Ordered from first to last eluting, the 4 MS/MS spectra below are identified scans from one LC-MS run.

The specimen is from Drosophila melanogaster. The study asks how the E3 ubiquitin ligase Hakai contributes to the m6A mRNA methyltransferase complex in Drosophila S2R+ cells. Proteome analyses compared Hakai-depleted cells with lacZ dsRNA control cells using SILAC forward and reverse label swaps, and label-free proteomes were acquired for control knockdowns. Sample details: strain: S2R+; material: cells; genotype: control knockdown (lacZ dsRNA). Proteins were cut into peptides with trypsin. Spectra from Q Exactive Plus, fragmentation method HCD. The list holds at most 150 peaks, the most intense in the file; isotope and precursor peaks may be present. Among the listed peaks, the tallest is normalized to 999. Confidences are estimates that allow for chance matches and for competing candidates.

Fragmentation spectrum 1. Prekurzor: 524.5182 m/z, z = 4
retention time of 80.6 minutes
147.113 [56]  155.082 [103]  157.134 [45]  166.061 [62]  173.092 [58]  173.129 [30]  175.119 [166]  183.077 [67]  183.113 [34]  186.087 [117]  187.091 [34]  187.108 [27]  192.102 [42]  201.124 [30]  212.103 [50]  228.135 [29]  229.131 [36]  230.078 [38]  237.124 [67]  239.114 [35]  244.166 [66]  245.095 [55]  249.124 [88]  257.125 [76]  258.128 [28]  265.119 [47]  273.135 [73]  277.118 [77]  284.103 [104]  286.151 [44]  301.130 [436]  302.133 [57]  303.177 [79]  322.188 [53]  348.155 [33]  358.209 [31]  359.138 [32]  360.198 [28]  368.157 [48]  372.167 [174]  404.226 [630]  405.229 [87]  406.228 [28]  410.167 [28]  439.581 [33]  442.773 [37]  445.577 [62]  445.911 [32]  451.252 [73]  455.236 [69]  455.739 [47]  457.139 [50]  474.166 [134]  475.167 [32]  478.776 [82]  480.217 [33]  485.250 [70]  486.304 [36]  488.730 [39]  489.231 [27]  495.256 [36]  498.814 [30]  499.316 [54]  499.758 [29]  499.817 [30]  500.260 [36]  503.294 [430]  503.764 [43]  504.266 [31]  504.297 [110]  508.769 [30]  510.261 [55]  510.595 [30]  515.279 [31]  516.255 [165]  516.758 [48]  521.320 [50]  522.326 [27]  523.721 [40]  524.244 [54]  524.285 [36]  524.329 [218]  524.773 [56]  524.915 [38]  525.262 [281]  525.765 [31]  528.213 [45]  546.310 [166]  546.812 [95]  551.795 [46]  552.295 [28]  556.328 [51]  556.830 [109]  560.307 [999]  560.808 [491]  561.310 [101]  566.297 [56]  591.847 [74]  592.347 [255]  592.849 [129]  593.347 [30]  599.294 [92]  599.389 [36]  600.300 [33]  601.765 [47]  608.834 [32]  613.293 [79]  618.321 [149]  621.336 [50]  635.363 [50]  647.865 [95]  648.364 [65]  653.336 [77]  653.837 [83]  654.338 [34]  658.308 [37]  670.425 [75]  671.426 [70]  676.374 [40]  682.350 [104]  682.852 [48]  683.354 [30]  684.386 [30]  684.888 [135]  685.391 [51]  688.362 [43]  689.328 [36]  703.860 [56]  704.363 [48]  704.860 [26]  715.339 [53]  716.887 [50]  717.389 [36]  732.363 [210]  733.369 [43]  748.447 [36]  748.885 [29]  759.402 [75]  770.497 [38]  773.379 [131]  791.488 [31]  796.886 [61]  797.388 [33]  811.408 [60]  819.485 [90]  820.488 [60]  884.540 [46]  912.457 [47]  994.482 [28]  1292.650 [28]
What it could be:
- YHAINPGRPIPM(+15.99)NDVTQR | 0.99
Intensity explained: 51%
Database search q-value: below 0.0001
Stretches of unproven order: Y1-H2, P6-R8
Peak labels: 175.119 = y1; 303.177 = y2; 404.226 = y3; 503.294 = y4; 618.321 = y5; 732.363 = y6; 488.730 = y8^2+; 748.885 = y13^2+; 301.130 = b2; 372.167 = b3; 485.250 = b4; 599.294 = b5; 455.236 = b8^2+; 503.764 = b9^2+; 560.307 = b10^2+; 608.834 = b11^2+; 682.350 = b12^2+; 796.886 = b14^2+; 286.151 = y2-17; 715.339 = y6-17; 912.457 = y8-64; 480.217 = y8-17^2+; 716.887 = y13-64^2+; 495.256 = b9-17^2+; 551.795 = b10-17^2+; 273.135 = a2; 155.082 = int. PG; 173.129 = int. VT-28; 183.113 = int. VT-18; 201.124 = int. VT; 212.103 = int. NP; 228.135 = int. IN; 230.078 = int. ND; 245.095 = int. PM(+15.99); 322.188 = int. HAI; 359.138 = int. PM(+15.99)N; 474.166 = int. PM(+15.99)ND; 521.320 = int. PGRPI; 302.133 = b2 isotope; 405.229 = y3 isotope; 455.739 = b8^2+ isotope; 475.167 = int. PM(+15.99)ND isotope; 489.231 = y8^2+ isotope; 504.266 = b9^2+ isotope; 504.297 = y4 isotope; 522.326 = int. PGRPI isotope; 552.295 = b10-17^2+ isotope; 560.808 = b10^2+ isotope; 561.310 = b10^2+ 2nd isotope; 600.300 = b5 isotope; 682.852 = b12^2+ isotope; 683.354 = b12^2+ 2nd isotope; 717.389 = y13-64^2+ isotope; 733.369 = y6 isotope; 797.388 = b14^2+ isotope
Likely also present: QAGQADINVAIKNPK [z=3] - 147.113 = y1; 244.166 = y2; 257.125 = b3; 358.209 = y3; 486.304 = y4; 599.389 = y5; 670.425 = y6

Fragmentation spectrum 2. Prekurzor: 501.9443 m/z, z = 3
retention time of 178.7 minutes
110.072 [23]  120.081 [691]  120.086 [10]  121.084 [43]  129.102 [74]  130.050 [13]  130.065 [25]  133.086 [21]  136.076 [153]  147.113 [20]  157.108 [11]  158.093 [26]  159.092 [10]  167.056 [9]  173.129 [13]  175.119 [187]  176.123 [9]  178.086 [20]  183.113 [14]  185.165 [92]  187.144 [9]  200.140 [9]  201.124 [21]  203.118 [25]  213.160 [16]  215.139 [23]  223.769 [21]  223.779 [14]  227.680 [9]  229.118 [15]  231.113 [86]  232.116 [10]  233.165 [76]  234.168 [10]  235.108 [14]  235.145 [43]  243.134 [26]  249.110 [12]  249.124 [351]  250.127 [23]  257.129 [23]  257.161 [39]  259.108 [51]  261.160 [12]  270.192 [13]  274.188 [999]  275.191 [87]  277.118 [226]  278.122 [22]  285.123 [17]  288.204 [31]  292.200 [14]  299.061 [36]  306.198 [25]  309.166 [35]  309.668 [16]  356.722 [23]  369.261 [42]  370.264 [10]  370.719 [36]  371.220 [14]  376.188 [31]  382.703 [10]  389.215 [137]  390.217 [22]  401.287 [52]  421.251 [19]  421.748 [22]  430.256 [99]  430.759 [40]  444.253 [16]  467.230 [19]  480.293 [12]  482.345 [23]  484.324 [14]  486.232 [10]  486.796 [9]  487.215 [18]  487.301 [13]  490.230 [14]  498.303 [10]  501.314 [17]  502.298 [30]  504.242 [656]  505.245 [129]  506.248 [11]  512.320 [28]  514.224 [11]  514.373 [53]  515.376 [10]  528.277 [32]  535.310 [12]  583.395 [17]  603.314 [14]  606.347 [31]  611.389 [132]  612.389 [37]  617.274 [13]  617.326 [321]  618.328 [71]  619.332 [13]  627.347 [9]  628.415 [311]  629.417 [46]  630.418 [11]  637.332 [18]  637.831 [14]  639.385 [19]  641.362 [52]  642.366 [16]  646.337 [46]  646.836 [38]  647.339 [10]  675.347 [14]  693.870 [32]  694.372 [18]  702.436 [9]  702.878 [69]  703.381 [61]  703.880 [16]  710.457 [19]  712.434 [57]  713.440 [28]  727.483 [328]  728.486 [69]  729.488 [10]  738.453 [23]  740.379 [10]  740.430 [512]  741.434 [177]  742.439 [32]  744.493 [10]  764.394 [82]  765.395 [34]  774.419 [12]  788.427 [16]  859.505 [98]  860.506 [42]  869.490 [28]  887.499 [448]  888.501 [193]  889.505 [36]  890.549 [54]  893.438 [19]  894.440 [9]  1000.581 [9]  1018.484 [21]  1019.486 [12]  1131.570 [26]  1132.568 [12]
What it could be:
- VLRLEEFIDDVR | 0.99
Intensity explained: 74%
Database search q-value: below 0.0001
Stretches of unproven order: none
Peak labels: 175.119 = y1; 274.188 = y2; 389.215 = y3; 504.242 = y4; 617.326 = y5; 309.166 = y5^2+; 764.394 = y6; 382.703 = y6^2+; 893.438 = y7; 646.337 = y10^2+; 702.878 = y11^2+; 213.160 = b2; 369.261 = b3; 482.345 = b4; 611.389 = b5; 306.198 = b5^2+; 740.430 = b6; 370.719 = b6^2+; 887.499 = b7; 444.253 = b7^2+; 1000.581 = b8; 157.108 = y1-18; 158.093 = y1-17; 257.161 = y2-17; 486.232 = y4-18; 487.215 = y4-17; 637.332 = y10-18^2+; 693.870 = y11-18^2+; 233.165 = b4-17^2+; 869.490 = b7-18; 185.165 = a2; 583.395 = a5; 712.434 = a6; 859.505 = a7; 201.124 = int. ID-28; 215.139 = int. LE-28; 229.118 = int. ID; 243.134 = int. LE; 249.124 = int. EF-28; 259.108 = int. EF-18; 261.160 = int. FI; 270.192 = int. LR; 277.118 = int. EF; 376.188 = int. FID; 512.320 = int. LRLE; 528.277 = int. RLEE; 120.081 = immonium F; 121.084 = immonium F isotope; 176.123 = y1 isotope; 250.127 = int. EF-28 isotope; 275.191 = y2 isotope; 278.122 = int. EF isotope; 309.668 = y5^2+ isotope; 370.264 = b3 isotope; 371.220 = b6^2+ isotope; 390.217 = y3 isotope; 505.245 = y4 isotope; 506.248 = y4 2nd isotope; 612.389 = b5 isotope; 618.328 = y5 isotope; 619.332 = y5 2nd isotope; 637.831 = y10-18^2+ isotope; 646.836 = y10^2+ isotope; 647.339 = y10^2+ 2nd isotope; 694.372 = y11-18^2+ isotope; 703.381 = y11^2+ isotope; 703.880 = y11^2+ 2nd isotope; 713.440 = a6 isotope; 741.434 = b6 isotope; 742.439 = b6 2nd isotope; 765.395 = y6 isotope; 860.506 = a7 isotope; 888.501 = b7 isotope; 889.505 = b7 2nd isotope; 894.440 = y7 isotope

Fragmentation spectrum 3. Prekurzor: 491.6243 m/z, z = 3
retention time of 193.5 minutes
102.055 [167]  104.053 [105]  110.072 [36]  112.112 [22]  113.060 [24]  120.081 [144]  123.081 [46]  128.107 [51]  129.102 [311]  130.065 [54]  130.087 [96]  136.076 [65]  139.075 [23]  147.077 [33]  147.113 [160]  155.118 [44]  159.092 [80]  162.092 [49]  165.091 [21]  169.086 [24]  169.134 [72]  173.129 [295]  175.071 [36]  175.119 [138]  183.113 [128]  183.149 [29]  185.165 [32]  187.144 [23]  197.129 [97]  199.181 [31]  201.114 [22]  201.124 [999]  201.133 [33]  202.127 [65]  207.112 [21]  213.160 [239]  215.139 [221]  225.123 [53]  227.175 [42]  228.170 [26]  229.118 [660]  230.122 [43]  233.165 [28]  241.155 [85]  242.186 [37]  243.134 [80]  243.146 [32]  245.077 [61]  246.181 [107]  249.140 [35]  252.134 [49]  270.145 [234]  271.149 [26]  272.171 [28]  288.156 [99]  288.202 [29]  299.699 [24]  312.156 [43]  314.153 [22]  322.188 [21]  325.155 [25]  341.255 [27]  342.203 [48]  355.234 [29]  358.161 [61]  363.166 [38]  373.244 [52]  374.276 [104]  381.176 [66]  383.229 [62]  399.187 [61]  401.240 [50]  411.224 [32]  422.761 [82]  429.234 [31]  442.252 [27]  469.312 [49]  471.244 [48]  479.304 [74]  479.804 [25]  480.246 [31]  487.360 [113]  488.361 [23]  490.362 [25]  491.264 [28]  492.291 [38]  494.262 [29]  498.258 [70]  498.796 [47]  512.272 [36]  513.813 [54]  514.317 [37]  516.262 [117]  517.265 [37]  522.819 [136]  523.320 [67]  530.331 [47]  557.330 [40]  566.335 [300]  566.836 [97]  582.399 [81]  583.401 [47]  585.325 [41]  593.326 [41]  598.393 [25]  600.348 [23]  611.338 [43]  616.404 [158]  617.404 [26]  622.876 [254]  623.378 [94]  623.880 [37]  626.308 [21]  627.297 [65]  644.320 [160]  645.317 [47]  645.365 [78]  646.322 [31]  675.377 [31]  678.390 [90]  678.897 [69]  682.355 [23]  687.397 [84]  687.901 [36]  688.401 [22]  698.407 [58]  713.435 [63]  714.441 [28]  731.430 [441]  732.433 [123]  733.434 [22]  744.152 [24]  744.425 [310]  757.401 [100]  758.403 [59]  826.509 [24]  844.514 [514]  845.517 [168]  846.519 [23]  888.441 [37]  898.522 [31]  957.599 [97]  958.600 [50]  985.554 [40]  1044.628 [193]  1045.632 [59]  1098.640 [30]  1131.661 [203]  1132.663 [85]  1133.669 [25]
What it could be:
- VEISSILDELKVK | 0.99
Intensity explained: 65%
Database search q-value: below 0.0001
Protein's organism: Drosophila melanogaster
Stretches of unproven order: none
Peak labels: 147.113 = y1; 246.181 = y2; 374.276 = y3; 487.360 = y4; 616.404 = y5; 731.430 = y6; 844.514 = y7; 422.761 = y7^2+; 957.599 = y8; 479.304 = y8^2+; 1044.628 = y9; 522.819 = y9^2+; 1131.661 = y10; 566.335 = y10^2+; 622.876 = y11^2+; 687.397 = y12^2+; 229.118 = b2; 342.203 = b3; 429.234 = b4; 516.262 = b5; 129.102 = y1-18; 130.087 = y1-17; 228.170 = y2-18; 598.393 = y5-18; 299.699 = y5-18^2+; 826.509 = y7-18; 513.813 = y9-18^2+; 557.330 = y10-18^2+; 678.390 = y12-18^2+; 411.224 = b4-18; 498.258 = b5-18; 611.338 = b6-18; 201.124 = a2; 401.240 = a4; 147.077 = int. SS-28; 175.071 = int. SS; 199.181 = int. IL-28; 215.139 = int. EI-28; 225.123 = int. EI-18; 227.175 = int. IL; 242.186 = int. LK; 243.134 = int. EI; 245.077 = int. DE; 270.145 = int. ISS-18; 288.156 = int. ISS; 341.255 = int. LKV; 358.161 = int. LDE; 471.244 = int. ILDE; 102.055 = immonium E; 202.127 = a2 isotope; 230.122 = b2 isotope; 271.149 = int. ISS-18 isotope; 479.804 = y8^2+ isotope; 488.361 = y4 isotope; 514.317 = y9-18^2+ isotope; 517.265 = b5 isotope; 523.320 = y9^2+ isotope; 566.836 = y10^2+ isotope; 617.404 = y5 isotope; 623.378 = y11^2+ isotope; 623.880 = y11^2+ 2nd isotope; 678.897 = y12-18^2+ isotope; 687.901 = y12^2+ isotope; 688.401 = y12^2+ 2nd isotope; 732.433 = y6 isotope; 733.434 = y6 2nd isotope; 845.517 = y7 isotope; 846.519 = y7 2nd isotope; 958.600 = y8 isotope; 1045.632 = y9 isotope; 1132.663 = y10 isotope; 1133.669 = y10 2nd isotope

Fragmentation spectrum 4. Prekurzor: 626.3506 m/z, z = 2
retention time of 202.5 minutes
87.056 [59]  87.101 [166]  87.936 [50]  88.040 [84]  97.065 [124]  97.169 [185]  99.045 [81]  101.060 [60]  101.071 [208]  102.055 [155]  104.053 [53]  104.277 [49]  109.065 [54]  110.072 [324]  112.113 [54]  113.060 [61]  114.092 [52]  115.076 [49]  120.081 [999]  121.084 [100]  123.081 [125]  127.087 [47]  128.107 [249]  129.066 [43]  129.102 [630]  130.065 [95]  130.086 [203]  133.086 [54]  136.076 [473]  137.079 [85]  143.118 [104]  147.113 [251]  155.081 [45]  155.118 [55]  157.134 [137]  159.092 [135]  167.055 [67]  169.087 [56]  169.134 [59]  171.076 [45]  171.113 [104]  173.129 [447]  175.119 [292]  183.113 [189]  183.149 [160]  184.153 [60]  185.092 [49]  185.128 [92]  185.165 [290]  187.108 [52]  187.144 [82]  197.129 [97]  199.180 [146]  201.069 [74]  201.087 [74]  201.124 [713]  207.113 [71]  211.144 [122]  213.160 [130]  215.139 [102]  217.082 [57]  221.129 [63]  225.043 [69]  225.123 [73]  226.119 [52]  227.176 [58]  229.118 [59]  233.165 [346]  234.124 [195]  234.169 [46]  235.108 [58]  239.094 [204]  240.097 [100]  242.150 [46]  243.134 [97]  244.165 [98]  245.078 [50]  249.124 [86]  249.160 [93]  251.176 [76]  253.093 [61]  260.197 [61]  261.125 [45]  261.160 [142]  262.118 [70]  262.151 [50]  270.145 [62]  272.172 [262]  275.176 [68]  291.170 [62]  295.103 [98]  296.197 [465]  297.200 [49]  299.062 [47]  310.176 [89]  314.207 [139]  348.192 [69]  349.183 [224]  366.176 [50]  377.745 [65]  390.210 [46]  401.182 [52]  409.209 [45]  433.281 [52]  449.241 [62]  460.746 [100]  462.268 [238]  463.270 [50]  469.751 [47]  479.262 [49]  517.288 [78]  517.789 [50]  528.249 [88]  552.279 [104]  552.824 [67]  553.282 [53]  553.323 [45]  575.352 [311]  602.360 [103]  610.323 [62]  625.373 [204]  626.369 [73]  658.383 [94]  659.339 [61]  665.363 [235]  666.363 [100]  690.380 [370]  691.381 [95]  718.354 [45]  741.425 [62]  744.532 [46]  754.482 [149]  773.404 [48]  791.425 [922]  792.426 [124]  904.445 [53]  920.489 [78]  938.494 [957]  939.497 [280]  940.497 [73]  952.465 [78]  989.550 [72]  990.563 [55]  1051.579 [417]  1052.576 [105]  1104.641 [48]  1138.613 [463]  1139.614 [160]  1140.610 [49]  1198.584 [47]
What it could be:
- ISLFTDLLSSR | 0.99
Intensity explained: 48%
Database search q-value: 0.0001
Stretches of unproven order: none
Peak labels: 175.119 = y1; 262.151 = y2; 349.183 = y3; 462.268 = y4; 575.352 = y5; 690.380 = y6; 791.425 = y7; 938.494 = y8; 469.751 = y8^2+; 1051.579 = y9; 1138.613 = y10; 201.124 = b2; 314.207 = b3; 920.489 = y8-18; 460.746 = y8-18^2+; 517.288 = y9-18^2+; 183.113 = b2-18; 296.197 = b3-18; 659.339 = b6-18; 173.129 = a2; 199.180 = int. LL-28; 217.082 = int. TD; 221.129 = int. FT-28; 227.176 = int. LL; 229.118 = int. DL; 233.165 = int. LF-28; 249.124 = int. FT; 261.160 = int. LF; 348.192 = int. SLF; 449.241 = int. SLFT; 88.040 = immonium D; 120.081 = immonium F; 121.084 = immonium F isotope; 234.169 = int. LF-28 isotope; 297.200 = b3-18 isotope; 463.270 = y4 isotope; 517.789 = y9-18^2+ isotope; 691.381 = y6 isotope; 792.426 = y7 isotope; 939.497 = y8 isotope; 940.497 = y8 2nd isotope; 1052.576 = y9 isotope; 1139.614 = y10 isotope; 1140.610 = y10 2nd isotope